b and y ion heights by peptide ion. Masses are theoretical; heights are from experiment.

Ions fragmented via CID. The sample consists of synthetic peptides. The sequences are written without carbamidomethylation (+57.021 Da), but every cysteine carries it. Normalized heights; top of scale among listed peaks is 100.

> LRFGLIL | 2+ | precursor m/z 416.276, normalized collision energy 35
[132.10, 18.99%] = y1
[245.19, 13.00%] = y2
[270.19, 11.00%] = b2
[350.73, 39.99%] = b6 2+
[562.36, 14.00%] = y5
[587.37, 25.00%] = b5
[700.45, 100.00%] = b6

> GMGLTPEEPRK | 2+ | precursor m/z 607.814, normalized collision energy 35
[189.07, 2.00%] = b2
[246.09, 6.00%] = b3
[329.68, 5.00%] = y5 2+
[359.17, 3.00%] = b4
[378.21, 6.00%] = y6 2+
[400.27, 14.00%] = y3
[428.73, 12.00%] = y7 2+
[460.22, 17.00%] = b5
[485.27, 2.00%] = y8 2+
[513.78, 20.00%] = y9 2+
[529.31, 8.00%] = y4
[579.30, 1.00%] = y10 2+
[658.35, 2.00%] = y5
[686.32, 3.00%] = b7
[755.40, 100.00%] = y6
[815.36, 4.00%] = b8
[856.45, 36.01%] = y7
[1026.56, 4.00%] = y9
[1068.51, 2.00%] = b10

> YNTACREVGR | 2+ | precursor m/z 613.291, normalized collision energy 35
[175.12, 12.00%] = y1
[232.14, 16.00%] = y2
[278.11, 30.00%] = b2
[308.68, 10.00%] = y5 2+
[331.21, 85.01%] = y3
[379.16, 13.00%] = b3
[388.70, 9.00%] = y6 2+
[424.21, 14.00%] = y7 2+
[448.19, 3.00%] = b7 2+
[450.20, 4.00%] = b4
[460.25, 22.00%] = y4
[474.74, 28.00%] = y8 2+
[497.72, 4.00%] = b8 2+
[526.23, 2.00%] = b9 2+
[531.76, 24.00%] = y9 2+
[616.35, 6.00%] = y5
[766.33, 18.01%] = b6
[776.38, 8.00%] = y6
[847.42, 3.00%] = y7
[895.37, 100.00%] = b7
[948.47, 7.00%] = y8
[994.44, 21.00%] = b8
[1051.46, 52.98%] = b9

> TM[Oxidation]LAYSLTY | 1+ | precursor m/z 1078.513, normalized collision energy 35
[362.17, 5.40%] = b3
[396.21, 5.40%] = y3
[433.21, 13.51%] = b4
[483.24, 2.70%] = y4
[596.27, 43.24%] = b5
[646.31, 18.92%] = y5
[683.31, 24.33%] = b6
[717.35, 10.81%] = y6
[796.39, 100.00%] = b7
[830.43, 17.57%] = y7
[897.44, 100.00%] = b8

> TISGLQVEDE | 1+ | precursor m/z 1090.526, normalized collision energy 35
[392.13, 1.00%] = y3
[472.28, 7.00%] = b5
[491.20, 10.00%] = y4
[600.34, 30.00%] = b6
[619.26, 31.01%] = y5
[699.40, 54.00%] = b7
[732.34, 3.00%] = y6
[789.36, 12.00%] = y7
[828.45, 48.00%] = b8
[876.39, 89.01%] = y8
[943.47, 100.00%] = b9
[989.48, 1.00%] = y9

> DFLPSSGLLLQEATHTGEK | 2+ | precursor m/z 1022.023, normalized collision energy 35
[333.18, 1.00%] = y3
[376.19, 2.00%] = b3
[434.22, 4.00%] = y4
[557.28, 1.00%] = y10 2+
[571.28, 5.00%] = y5
[613.82, 1.00%] = y11 2+
[647.30, 7.00%] = b6
[670.36, 2.00%] = y12 2+
[672.33, 8.00%] = y6
[704.33, 2.00%] = b7
[742.39, 2.00%] = y14 2+
[743.37, 9.00%] = y7
[785.91, 2.00%] = y15 2+
[817.41, 5.00%] = b8
[834.43, 100.00%] = y16 2+
[855.94, 2.00%] = b16 2+
[872.41, 13.00%] = y8
[884.45, 2.00%] = b17 2+
[890.98, 10.00%] = y17 2+
[930.49, 5.00%] = b9
[948.97, 3.00%] = b18 2+
[964.51, 18.99%] = y18 2+
[1000.47, 24.00%] = y9
[1043.58, 4.00%] = b10
[1113.55, 15.00%] = y10
[1171.64, 3.00%] = b11
[1226.64, 11.00%] = y11
[1300.68, 3.00%] = b12
[1339.72, 3.00%] = y12
[1371.72, 2.00%] = b13
[1396.74, 8.00%] = y13
[1472.76, 2.00%] = b14
[1483.78, 3.00%] = y14
[1570.81, 2.00%] = y15
[1609.82, 2.00%] = b15
[1667.86, 12.00%] = y16
[1710.87, 2.00%] = b16